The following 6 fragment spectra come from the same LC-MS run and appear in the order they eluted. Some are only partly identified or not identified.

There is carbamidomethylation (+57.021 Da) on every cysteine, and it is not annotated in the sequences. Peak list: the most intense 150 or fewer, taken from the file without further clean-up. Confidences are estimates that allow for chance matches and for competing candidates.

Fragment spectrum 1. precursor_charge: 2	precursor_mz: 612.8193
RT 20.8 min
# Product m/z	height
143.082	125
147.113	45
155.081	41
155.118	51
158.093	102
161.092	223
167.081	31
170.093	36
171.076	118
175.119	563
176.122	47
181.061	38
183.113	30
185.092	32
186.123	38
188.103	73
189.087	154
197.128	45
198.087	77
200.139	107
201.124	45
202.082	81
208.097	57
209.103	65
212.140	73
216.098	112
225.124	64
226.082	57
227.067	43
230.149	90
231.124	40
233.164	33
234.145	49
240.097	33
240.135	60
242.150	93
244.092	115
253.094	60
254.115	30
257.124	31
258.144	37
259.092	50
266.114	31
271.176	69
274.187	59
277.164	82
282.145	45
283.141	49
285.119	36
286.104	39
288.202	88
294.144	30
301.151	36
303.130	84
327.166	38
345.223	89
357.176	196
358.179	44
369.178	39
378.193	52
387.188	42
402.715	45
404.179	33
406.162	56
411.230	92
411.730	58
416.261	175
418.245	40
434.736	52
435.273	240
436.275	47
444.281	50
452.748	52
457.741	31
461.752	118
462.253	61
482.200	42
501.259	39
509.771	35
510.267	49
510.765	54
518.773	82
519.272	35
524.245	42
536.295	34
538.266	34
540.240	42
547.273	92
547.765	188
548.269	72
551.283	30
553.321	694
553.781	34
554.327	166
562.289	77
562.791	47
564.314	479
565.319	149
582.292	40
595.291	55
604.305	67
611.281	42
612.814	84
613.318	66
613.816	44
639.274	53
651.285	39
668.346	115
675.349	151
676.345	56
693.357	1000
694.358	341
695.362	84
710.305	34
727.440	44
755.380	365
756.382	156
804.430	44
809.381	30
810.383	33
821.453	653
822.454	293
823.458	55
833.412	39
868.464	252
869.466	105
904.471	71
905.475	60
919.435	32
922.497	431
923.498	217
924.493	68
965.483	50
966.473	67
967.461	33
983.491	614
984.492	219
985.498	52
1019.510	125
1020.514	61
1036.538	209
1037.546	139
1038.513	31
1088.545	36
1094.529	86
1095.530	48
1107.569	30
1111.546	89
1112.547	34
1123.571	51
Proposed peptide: IQDLSDHAAVR
Conf.: 0.99
Formula: C51H85N17O18
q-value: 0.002
Protein match: Squalene monooxygenase (MMYC01_203602, A0A175W9A7)
Organism: Madurella mycetomatis
Peak labels:
ion	m/z
y1-NH3	158.093
y1	175.119
y1 13C	176.122
b2-NH3	225.124
b2	242.150
y2	274.187
y5 2+	277.164
y3	345.223
b3	357.176
b3 13C	358.179
y7 2+	378.193
y4	416.261
y8 2+	434.736
y5-NH3	536.295
y10-H2O 2+	547.273
y10-NH3 2+	547.765
y10-NH3 2+ 13C	548.269
y5	553.321
y5 13C	554.327
parent-NH3 2+	604.305
y6	668.346
y7	755.380
y7 13C	756.382
b7	809.381
y8	868.464
y8 13C	869.466
y9-H2O	965.483
y9	983.491
y9 13C	984.492
y9 13C2	985.498
y10-NH3	1094.529
y10-NH3 13C	1095.530
y10	1111.546
y10 13C	1112.547
Likely also present: TSNTKEEFLR/2 at m/z 612.81, with b2 189.087, y2 288.202, b3 303.130, b4 404.179, y3 435.273, y4 564.314, y5 693.357, y6 821.453, y7 922.497, y8 1036.538, y9 1123.571

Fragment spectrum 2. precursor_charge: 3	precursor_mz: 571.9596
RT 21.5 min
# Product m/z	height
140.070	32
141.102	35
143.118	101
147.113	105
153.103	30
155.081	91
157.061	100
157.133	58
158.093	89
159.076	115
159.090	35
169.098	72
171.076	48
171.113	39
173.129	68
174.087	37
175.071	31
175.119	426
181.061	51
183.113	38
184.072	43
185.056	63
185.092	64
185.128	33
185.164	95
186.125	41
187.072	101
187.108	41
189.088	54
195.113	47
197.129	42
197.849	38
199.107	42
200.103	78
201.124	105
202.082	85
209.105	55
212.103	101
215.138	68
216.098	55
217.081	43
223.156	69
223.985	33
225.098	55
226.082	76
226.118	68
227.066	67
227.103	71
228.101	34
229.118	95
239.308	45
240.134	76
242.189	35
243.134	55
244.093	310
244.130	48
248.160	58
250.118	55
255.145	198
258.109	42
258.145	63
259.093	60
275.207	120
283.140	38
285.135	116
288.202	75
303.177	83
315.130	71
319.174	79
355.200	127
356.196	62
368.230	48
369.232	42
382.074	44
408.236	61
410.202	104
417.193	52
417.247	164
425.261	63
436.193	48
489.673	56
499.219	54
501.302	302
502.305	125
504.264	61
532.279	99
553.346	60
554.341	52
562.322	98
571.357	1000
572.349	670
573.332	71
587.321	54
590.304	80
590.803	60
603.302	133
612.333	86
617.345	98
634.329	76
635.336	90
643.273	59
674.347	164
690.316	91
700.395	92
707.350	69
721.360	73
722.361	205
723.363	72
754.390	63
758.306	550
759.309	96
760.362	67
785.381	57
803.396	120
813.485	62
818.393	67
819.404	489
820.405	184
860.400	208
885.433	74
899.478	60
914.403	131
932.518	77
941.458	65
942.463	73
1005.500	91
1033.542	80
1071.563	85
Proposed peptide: DQAVQTEELAQPEKK
Conf.: 0.90
Formula: C72H120N20O28
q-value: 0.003
Peak labels:
ion	m/z
y1	147.113
a2	216.098
b2-H2O	226.082
b2-NH3	227.066
b2	244.093
y2	275.207
b3	315.130
y4	501.302
y4 13C	502.305
y5-NH3	612.333
y6	700.395
y7	813.485
y9	1071.563

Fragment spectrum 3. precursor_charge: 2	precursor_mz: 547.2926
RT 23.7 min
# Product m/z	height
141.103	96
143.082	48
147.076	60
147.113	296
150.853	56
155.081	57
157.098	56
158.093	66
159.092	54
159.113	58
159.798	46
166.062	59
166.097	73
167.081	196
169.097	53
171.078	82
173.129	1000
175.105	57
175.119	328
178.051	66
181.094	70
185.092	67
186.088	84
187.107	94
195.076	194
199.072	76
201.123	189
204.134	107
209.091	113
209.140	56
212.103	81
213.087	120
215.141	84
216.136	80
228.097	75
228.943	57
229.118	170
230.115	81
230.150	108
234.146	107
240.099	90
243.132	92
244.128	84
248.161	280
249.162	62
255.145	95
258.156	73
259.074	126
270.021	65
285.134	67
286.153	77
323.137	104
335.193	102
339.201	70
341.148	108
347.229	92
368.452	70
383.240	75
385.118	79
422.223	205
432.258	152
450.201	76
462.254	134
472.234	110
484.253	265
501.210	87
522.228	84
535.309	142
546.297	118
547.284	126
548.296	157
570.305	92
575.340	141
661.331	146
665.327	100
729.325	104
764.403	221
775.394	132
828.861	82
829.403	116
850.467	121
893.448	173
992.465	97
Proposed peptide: SLETQLSTSK
Conf.: 0.95
Formula: C45H80N12O19
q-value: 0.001
Protein match: EH domain-containing and endocytosis protein 1 (MMYC01_202296, A0A175W8G0)
Organism: Madurella mycetomatis
Peak labels:
ion	m/z
y1	147.113
a2	173.129
b2	201.123
y2-H2O	216.136
y2	234.146
y3	335.193
y4	422.223
y5	535.309
y8	893.448

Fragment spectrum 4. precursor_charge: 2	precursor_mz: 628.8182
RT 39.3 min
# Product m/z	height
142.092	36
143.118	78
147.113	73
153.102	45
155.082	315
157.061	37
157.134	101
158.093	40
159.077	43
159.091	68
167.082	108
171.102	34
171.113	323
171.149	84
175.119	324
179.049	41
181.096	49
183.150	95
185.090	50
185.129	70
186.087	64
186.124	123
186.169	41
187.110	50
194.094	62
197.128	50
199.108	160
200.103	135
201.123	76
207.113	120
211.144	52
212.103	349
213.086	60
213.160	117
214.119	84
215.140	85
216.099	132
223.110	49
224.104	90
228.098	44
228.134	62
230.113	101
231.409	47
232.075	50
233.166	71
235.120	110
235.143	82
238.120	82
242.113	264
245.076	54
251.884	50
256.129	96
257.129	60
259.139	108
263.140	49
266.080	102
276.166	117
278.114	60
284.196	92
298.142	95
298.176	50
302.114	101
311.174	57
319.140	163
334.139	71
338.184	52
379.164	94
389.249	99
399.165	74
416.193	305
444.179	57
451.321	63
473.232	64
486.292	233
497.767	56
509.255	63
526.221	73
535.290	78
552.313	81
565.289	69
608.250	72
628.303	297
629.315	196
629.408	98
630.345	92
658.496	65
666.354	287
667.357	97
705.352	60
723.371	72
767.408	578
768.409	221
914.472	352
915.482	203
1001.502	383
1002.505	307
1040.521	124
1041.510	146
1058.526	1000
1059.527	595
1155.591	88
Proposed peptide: unassigned

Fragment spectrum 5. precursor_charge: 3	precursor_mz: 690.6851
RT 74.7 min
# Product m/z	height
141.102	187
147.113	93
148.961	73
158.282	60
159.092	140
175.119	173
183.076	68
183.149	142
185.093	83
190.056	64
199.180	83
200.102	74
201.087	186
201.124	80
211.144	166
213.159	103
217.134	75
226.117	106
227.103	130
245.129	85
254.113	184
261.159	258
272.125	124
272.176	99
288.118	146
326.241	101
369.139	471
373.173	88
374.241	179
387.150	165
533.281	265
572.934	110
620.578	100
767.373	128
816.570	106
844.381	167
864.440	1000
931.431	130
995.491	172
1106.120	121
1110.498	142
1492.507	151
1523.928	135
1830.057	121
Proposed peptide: none found

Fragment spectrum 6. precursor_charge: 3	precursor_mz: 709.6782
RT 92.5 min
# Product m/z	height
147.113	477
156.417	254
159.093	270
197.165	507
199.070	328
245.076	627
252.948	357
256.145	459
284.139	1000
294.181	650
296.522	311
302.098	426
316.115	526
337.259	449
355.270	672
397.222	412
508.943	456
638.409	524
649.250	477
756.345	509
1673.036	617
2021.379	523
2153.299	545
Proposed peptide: KLLPWLDGMMDADEAFFK
Conf.: 0.90
Formula: C99H147N21O27S2
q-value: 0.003
Protein match: Fructose-bisphosphate aldolase (MMYC01_201349, G0Z837)
Organism: Madurella mycetomatis
Peak labels:
ion	m/z
y1	147.113
imm(W)	159.093
y2	294.181
int(DAD)	302.098
int(ADE)	316.115
b3-H2O	337.259
b3	355.270
int(LPW)	397.222

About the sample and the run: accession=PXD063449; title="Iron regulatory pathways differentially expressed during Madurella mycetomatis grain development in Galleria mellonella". This one is from Madurella mycetomatis. The sample: strain: MM55; material: mycelia; treatment: iron limitation; time: 7 days; medium: iron-deplete yeast nitrogen base with glucose and glutamine, pH 6.5; extract: SDS lysate, FASP tryptic digest. The proteins had been digested by trypsin. For these measurements the instrument was Q Exactive and fragmentation was done by HCD.